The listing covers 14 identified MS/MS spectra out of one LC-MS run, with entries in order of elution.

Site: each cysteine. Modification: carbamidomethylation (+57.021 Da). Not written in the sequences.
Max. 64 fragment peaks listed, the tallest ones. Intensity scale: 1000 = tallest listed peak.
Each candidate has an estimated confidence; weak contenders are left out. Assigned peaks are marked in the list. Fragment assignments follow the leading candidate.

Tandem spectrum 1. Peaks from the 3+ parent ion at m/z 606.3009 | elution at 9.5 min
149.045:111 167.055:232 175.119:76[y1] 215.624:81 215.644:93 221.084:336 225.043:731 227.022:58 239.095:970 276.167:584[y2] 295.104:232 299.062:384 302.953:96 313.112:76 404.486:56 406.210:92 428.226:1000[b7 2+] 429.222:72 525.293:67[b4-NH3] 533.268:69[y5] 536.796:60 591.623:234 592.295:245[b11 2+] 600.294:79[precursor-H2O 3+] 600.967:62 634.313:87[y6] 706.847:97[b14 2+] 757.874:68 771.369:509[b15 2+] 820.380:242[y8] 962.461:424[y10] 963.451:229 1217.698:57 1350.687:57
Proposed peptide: TRRQPTDAAGETAGETR (prob. 90%)

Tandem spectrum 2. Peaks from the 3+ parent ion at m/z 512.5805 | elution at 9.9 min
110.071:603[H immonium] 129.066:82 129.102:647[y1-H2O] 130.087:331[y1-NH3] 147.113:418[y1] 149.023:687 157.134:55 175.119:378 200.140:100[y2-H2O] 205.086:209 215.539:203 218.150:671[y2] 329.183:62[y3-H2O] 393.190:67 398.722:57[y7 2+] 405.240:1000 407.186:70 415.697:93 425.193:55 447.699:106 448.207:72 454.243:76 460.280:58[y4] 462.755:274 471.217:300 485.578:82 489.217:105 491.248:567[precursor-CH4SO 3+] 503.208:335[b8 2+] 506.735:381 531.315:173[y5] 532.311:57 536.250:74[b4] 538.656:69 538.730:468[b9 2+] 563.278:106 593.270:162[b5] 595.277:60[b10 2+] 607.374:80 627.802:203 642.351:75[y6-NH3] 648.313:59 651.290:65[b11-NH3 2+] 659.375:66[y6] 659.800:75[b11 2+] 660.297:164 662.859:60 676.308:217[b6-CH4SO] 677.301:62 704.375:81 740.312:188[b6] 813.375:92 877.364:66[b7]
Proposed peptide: RYSEGM(ox)HQAIEAK (prob. 99%)

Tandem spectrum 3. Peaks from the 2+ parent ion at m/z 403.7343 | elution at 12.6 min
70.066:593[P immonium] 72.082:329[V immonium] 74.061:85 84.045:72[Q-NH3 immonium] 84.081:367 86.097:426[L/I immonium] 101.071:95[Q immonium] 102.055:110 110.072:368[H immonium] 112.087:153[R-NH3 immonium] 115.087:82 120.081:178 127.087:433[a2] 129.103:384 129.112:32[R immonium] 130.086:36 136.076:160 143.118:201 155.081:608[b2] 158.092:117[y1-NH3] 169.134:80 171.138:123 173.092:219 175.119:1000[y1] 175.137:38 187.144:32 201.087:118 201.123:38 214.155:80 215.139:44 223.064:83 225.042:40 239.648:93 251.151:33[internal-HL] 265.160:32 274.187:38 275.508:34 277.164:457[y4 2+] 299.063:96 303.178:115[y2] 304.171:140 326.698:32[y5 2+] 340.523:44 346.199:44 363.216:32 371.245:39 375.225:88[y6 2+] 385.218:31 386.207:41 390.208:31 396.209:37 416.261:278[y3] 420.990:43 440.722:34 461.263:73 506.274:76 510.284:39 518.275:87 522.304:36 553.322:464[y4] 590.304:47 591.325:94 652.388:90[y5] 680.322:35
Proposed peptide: GPVHLQR (prob. 99%)

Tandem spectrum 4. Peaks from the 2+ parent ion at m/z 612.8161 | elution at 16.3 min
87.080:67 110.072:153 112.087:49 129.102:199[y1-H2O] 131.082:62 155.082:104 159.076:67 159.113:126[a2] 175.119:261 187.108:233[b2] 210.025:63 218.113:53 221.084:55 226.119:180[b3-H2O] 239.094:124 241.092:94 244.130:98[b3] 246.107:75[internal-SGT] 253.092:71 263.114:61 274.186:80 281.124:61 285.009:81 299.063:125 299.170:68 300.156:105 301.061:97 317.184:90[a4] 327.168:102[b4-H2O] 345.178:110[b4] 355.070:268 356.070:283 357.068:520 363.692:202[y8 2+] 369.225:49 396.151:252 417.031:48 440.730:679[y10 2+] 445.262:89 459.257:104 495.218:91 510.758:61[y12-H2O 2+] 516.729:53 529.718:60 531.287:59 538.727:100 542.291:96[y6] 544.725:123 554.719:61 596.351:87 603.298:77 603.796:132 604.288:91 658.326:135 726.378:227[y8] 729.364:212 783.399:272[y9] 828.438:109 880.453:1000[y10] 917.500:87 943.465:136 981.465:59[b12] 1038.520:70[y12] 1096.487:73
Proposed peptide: VSGTPGPSGPSGPK (prob. 99%)

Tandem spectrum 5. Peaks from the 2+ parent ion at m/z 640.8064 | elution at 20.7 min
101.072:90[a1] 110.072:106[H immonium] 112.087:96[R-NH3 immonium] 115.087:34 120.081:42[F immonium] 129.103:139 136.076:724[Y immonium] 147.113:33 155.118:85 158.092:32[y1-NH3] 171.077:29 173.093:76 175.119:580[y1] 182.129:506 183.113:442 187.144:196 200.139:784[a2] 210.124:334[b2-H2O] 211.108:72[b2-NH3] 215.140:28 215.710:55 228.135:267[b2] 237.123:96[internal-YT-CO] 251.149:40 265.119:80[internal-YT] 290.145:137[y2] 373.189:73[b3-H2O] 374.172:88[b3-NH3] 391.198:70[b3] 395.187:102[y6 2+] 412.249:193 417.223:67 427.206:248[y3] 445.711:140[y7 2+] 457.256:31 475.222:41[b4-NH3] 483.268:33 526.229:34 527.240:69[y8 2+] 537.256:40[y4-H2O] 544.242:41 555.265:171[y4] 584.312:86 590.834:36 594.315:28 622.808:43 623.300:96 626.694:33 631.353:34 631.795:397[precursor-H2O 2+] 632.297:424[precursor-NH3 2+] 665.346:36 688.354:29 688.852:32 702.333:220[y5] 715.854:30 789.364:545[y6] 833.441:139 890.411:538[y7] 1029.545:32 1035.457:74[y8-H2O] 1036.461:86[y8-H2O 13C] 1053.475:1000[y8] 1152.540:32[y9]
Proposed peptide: QVYTSFQHDR (prob. 99%)

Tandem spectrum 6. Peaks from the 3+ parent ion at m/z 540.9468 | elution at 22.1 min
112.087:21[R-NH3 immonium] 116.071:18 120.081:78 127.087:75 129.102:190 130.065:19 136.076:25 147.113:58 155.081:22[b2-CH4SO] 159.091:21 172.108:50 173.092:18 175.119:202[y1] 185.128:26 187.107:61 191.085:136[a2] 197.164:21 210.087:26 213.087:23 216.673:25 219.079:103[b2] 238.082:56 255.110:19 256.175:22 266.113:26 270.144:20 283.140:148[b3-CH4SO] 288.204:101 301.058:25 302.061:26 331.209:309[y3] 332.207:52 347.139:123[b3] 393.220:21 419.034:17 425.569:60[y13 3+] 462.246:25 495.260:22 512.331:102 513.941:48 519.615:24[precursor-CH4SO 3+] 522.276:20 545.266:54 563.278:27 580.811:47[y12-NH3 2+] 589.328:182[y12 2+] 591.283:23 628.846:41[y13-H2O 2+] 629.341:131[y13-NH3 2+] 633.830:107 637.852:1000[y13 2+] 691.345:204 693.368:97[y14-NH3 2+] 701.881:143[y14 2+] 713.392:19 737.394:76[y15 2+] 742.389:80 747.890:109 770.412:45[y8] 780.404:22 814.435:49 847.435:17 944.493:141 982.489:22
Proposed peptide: M(ox)AQPPGPRPVGADVGR (prob. 90%)

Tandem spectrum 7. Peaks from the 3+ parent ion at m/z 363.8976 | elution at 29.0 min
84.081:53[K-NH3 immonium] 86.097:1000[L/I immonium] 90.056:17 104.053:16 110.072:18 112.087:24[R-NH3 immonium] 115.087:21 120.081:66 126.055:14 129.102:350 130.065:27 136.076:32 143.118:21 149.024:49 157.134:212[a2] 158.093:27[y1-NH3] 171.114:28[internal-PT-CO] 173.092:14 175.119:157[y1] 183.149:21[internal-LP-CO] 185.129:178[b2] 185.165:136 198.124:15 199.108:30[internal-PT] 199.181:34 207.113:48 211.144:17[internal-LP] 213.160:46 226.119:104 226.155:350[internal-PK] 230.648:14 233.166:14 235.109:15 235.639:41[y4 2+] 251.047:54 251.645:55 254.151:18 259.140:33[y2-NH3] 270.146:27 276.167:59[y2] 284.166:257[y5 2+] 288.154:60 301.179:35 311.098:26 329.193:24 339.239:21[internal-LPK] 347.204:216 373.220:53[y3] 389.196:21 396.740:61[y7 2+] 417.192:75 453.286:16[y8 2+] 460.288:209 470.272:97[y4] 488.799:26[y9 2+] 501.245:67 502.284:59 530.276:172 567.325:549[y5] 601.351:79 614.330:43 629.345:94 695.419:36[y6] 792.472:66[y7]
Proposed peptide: IALPKPPPTR (prob. 99%)
Looks chimeric with: MRELVLATR [z=3] - 347.204 y3; 417.192 b3; 460.288 y4; 530.276 b4; 629.345 b5

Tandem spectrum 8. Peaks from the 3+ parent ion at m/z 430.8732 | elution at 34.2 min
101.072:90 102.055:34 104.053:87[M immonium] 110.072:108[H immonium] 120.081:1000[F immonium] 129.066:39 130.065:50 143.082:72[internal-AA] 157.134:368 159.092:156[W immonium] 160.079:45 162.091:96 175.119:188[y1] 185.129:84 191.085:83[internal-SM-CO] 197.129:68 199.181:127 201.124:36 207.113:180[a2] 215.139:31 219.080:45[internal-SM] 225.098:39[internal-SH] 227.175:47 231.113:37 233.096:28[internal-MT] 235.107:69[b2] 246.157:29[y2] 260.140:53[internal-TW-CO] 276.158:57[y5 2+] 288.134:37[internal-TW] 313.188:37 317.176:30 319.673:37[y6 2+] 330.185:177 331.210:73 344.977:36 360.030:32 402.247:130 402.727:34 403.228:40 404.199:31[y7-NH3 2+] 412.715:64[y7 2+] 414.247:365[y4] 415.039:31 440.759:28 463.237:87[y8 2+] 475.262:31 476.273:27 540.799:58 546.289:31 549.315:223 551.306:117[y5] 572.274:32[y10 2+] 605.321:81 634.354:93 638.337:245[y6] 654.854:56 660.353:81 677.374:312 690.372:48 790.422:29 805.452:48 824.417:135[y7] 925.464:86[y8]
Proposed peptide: FSMTWSHPAAR (prob. 99%)

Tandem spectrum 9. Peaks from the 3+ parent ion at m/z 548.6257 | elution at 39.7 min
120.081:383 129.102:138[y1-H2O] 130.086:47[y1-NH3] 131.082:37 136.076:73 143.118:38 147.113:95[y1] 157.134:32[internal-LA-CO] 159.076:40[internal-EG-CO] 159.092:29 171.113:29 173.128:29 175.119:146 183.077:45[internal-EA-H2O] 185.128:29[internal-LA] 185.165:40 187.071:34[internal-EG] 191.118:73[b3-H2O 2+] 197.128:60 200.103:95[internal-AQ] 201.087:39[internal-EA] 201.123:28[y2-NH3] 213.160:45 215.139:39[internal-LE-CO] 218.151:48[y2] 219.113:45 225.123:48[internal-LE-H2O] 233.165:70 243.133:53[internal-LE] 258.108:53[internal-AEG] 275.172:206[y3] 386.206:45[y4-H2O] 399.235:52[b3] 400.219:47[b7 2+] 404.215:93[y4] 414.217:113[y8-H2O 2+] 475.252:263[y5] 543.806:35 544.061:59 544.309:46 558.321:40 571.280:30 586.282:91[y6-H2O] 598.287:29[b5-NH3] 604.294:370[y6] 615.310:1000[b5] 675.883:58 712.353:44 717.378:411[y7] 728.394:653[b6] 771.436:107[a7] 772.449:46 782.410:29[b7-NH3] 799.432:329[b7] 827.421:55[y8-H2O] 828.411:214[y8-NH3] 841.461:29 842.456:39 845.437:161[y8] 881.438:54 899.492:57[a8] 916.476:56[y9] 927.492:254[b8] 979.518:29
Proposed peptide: RLETDLAQLEAEGAK (prob. 99%)

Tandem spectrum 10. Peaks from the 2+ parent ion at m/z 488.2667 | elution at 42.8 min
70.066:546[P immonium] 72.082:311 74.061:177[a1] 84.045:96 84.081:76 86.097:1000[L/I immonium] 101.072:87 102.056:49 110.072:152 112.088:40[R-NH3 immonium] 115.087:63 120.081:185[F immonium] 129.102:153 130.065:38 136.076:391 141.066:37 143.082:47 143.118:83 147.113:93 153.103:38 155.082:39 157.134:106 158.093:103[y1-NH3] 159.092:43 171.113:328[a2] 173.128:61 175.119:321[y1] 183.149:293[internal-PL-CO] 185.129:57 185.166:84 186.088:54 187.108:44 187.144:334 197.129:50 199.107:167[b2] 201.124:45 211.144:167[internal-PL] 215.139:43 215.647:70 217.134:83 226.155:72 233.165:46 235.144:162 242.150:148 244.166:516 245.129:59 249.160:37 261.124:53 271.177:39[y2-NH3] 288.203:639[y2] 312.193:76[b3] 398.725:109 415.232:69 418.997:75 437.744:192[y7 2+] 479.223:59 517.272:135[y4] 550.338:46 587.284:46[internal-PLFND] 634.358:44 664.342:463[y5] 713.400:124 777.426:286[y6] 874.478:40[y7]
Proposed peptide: TPLFNDLR (prob. 99%)

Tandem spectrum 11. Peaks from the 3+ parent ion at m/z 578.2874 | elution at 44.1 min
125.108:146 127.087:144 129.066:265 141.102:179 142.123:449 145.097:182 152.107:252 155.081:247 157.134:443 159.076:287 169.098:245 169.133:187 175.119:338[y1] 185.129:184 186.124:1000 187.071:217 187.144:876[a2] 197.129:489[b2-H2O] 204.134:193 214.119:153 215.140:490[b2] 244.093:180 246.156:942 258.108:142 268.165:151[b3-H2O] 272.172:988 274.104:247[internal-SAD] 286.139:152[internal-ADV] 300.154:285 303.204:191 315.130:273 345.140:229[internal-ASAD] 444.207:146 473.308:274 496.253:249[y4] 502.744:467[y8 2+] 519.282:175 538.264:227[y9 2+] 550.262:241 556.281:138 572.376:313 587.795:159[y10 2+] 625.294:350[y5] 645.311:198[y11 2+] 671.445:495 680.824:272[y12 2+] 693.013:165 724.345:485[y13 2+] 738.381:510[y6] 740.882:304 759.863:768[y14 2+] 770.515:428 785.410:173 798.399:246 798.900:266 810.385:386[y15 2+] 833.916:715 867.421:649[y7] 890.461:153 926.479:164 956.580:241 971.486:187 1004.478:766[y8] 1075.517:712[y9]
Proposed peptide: LTASADVAHEIEAYSR (prob. 99%)

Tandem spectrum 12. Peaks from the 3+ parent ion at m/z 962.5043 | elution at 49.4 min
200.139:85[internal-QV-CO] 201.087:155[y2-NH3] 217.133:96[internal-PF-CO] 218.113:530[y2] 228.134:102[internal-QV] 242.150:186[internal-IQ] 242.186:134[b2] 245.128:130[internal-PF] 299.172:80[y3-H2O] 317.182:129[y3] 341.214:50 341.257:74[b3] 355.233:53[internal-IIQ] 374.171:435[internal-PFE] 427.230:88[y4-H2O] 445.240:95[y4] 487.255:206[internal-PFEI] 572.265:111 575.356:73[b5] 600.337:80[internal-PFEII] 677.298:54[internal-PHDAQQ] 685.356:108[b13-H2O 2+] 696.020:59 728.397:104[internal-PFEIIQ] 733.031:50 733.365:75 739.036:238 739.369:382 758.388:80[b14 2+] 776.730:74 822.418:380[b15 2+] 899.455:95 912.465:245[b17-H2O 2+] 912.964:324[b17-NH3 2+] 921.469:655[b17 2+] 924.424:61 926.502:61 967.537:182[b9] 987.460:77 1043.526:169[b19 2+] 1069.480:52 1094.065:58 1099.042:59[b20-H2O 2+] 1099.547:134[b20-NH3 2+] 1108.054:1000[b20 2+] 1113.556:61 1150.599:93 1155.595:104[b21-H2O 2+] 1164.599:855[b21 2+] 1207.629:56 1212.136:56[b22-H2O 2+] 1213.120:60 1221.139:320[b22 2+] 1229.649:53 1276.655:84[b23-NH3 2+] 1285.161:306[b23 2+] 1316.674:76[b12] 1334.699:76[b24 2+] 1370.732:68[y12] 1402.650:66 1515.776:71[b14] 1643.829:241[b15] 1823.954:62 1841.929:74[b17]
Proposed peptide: LKVYAGPTHPHDAQQPTPFEIIQVAQ (prob. 99%)

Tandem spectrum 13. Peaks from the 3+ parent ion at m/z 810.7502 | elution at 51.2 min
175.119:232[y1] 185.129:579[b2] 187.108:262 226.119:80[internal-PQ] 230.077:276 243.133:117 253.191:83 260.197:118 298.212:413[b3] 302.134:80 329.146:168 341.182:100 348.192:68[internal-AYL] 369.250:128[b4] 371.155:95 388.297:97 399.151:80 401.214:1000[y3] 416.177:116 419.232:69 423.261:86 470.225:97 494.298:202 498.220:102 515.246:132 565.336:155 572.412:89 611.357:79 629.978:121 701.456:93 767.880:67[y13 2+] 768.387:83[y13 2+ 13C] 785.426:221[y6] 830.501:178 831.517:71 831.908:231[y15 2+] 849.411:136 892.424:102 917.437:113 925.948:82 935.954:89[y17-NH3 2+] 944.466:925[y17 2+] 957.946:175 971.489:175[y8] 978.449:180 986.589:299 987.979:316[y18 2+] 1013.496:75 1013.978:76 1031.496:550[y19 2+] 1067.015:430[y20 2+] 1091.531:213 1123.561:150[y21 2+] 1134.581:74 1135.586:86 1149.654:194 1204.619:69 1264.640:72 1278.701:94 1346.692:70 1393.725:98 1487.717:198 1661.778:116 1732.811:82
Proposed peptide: ALLASSPQGATAYLDADLRDPER (prob. 99%)

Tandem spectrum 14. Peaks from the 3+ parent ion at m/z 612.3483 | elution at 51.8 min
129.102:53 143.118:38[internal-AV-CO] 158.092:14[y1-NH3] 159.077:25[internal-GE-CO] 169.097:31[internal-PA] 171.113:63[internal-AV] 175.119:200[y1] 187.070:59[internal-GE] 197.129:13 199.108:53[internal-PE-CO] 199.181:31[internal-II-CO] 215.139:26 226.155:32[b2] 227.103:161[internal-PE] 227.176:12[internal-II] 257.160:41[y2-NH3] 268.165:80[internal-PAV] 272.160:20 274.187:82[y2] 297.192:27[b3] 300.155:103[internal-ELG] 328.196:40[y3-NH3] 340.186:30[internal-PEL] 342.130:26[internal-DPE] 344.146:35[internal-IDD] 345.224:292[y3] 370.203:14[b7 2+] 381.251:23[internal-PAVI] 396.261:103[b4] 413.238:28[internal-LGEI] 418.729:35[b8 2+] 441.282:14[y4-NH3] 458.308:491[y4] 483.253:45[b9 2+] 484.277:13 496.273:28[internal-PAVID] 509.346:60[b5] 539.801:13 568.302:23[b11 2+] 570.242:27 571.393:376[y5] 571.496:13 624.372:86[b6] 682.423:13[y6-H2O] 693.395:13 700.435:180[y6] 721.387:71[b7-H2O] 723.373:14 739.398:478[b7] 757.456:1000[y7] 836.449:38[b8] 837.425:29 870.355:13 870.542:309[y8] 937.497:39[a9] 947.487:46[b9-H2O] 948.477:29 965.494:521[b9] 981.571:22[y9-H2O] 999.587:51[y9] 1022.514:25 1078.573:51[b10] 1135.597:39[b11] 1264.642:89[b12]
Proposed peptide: KPAVIDDPELGEIIAVR (prob. 99%)

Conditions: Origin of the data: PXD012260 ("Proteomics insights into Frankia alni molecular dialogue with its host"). Organism: Frankia alni ACN14a. Sample details: strain: ACN14a. Peptides were generated by digestion with trypsin. These spectra were measured on Q Exactive.